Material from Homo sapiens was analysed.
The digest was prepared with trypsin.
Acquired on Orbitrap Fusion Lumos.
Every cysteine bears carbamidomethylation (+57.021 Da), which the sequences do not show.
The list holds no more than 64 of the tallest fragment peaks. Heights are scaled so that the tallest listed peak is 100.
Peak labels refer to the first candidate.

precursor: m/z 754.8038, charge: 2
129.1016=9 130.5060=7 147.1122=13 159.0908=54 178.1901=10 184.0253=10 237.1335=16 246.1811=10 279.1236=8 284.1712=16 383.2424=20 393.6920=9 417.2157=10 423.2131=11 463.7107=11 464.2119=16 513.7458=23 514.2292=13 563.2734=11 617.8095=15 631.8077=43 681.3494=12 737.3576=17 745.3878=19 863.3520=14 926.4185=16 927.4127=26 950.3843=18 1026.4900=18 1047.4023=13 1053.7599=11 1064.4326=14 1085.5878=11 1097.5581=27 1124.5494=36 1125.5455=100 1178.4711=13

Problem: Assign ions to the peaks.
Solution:
- y1-H2O, 129.1016
- y1, 147.1122
- W immonium, 159.0908
- y2, 284.1712
- y4, 514.2292
- y7, 863.3520
- y8, 950.3843
- y9-NH3, 1047.4023
- y9, 1064.4326
- y10, 1178.4711

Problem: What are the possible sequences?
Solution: SGWNNSSFDDDHK [confident]